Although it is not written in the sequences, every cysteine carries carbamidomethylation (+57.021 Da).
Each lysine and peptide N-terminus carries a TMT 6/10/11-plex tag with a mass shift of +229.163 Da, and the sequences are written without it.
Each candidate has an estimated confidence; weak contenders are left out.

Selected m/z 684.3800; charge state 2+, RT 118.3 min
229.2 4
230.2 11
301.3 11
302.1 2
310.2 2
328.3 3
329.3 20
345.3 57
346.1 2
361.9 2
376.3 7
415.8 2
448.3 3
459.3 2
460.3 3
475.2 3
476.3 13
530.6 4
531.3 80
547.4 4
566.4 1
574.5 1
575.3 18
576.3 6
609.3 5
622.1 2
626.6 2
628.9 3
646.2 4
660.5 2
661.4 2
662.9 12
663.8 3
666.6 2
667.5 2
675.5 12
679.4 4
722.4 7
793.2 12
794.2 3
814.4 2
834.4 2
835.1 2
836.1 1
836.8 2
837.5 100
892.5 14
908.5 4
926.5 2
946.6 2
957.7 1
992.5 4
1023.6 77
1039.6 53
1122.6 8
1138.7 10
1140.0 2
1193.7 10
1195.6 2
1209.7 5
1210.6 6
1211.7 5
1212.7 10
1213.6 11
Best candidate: VFVFDADVAR [99%]
Theoretical neutral mass: 1366.7448 Da | Mass error: +0.5 ppm | Matched intensity: 76% | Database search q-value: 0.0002
Fragment ions: b5 (837.5), y5 (531.3), b7 (1023.6), y3 (345.3), y9 (1039.6), b1 (329.3), b3 (575.3), y8 (892.5), b2 (476.3), precursor-18^2 (675.5), a1 (301.3), b9 (1193.7), b8 (1122.6), b4 (722.4), b3+i (576.3), a3 (547.4), y2-17 (229.2), b6 (908.5), a2 (448.3), y3-17 (328.3), y4 (460.3)

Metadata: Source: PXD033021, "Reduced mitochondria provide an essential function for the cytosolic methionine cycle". Sampled organism(s): Paratrimastix pyriformis. Experimental condition: material: cells; tmt channels: differential centrifugation subcellular fractions (LOPIT). Digestion was done with trypsin. MS/MS on Orbitrap Fusion, fragmentation by CID. The fragment scans are low resolution (about ±0.5 m/z).